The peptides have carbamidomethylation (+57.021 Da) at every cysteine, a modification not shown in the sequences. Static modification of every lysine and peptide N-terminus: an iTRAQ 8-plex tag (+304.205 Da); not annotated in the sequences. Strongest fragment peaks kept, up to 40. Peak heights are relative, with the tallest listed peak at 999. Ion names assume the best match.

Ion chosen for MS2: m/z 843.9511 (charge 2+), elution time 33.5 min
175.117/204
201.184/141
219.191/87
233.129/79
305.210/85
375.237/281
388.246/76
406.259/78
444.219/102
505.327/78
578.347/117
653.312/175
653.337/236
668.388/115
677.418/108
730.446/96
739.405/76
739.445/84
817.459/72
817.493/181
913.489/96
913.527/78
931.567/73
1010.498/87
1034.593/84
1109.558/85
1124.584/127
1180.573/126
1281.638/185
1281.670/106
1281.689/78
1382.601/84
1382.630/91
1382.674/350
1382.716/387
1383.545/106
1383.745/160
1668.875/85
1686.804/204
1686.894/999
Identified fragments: 175.12 [y1 +R]; 375.24 [y3 +SL]; 653.34 [y5 +YD]; 1010.50 [y8 +EID]; 1109.56 [y9 +V]; 1180.57 [y10 +A]; 1281.64 [y11 +T]; 406.26 [b1 +T]; 578.35 [b3 +TA]; 677.42 [b4 +V]; 1686.89 [precursor]
Candidate: TTAVEIDYDSLR
Confidence: 99%
Elemental formula: C66[13C]7H119N18[15N]O26
Precursor mass error: +5.8 ppm
Share of listed intensity explained: 41%
Backbone bonds with an ion: 7 of 11
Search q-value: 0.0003
Protein: SH3 domain-containing protein (FYB1, A0ABI8A5H9)
Protein positions: 574-585
Organism: Felis catus
Neutral mass: 1685.888 Da

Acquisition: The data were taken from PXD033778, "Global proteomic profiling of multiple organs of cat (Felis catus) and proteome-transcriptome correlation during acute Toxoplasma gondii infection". Taxon: Felis catus. The sample: time: 7 days post-infection. Proteolytic enzyme: trypsin. Data were collected on TripleTOF 5600.